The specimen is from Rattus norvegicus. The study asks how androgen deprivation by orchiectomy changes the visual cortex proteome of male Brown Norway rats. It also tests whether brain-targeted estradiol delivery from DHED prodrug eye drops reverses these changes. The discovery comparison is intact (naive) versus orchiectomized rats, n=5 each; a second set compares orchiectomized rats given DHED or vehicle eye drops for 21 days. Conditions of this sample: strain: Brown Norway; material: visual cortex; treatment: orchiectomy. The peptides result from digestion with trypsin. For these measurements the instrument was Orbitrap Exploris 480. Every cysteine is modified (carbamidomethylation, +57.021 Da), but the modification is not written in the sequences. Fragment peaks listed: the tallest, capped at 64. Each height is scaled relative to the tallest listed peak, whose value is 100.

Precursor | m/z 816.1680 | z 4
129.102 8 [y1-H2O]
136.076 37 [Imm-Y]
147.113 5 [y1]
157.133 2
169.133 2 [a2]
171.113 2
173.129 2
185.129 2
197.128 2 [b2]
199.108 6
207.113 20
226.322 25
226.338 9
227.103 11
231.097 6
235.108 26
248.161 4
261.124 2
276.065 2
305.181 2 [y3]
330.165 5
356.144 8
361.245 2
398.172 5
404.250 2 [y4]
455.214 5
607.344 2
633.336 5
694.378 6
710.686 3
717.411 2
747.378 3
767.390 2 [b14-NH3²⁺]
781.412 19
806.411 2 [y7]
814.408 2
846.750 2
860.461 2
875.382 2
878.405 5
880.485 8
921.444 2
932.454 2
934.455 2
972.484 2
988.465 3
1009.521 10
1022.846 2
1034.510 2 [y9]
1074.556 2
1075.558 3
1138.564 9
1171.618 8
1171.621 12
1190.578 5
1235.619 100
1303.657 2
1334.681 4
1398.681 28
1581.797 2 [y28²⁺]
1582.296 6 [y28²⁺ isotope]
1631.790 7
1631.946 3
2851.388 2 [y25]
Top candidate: VPTISINKTEGCHLYLSKDALDCEIVSAK
Confidence in the match: fairly confident
Lower-ranked matches: -
Precursor error: +0.2 ppm | Share of listed intensity explained: 15% | Backbone bonds with an ion: 8 of 28 | Species: Rattus norvegicus | Measured neutral mass: 3260.643 Da
Another precursor seems to contribute: SFYPEEVSSM(+15.99)VLTK (2+), giving 235.11 b2, 248.16 y2, 361.25 y3, 398.17 b3, 607.34 y5, 694.38 y6, 781.41 y7, 880.49 y8, 1009.52 y9, 1138.56 y10, 1235.62 y11, 1398.68 y12